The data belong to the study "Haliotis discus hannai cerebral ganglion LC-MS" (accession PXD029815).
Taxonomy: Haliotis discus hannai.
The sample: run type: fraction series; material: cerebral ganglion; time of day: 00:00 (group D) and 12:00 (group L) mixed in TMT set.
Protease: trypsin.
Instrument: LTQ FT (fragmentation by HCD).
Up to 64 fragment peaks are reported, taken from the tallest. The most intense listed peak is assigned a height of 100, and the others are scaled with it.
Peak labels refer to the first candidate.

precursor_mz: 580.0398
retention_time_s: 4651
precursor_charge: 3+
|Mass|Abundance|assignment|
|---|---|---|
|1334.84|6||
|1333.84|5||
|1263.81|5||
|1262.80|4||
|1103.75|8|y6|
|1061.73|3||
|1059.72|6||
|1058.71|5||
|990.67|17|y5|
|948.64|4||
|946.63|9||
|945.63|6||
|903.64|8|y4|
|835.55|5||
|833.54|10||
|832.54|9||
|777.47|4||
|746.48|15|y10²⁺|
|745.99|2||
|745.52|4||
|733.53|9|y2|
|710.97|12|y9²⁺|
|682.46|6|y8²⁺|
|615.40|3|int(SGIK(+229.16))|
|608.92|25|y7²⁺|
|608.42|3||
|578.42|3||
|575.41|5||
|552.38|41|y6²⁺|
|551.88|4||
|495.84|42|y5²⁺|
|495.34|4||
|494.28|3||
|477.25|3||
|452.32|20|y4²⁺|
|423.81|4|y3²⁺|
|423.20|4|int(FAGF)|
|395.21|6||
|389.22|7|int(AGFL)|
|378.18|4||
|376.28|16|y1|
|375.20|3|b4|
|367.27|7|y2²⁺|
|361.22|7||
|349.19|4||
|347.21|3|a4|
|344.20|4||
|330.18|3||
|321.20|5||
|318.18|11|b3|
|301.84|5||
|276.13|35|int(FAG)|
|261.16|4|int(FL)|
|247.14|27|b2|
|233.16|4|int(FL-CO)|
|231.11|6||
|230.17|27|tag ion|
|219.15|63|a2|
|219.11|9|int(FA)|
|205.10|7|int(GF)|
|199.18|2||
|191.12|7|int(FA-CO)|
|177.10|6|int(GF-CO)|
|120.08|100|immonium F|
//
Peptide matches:
1. VFAGFLLSGIK(+229.16)K(+229.16), very high, 99%
Formula: C79[13C]8H142N16[15N]2O18
Error: +1.0 ppm
Matched intensity: 77%
Cleavages seen: 10 of 11
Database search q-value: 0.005
Source protein: Hemocyanin type 1 (A0A7R6RYX0)
Location: 1159-1170
Precursor neutral mass: 1737.098 Da
Residues the ladder does not order: V1-F2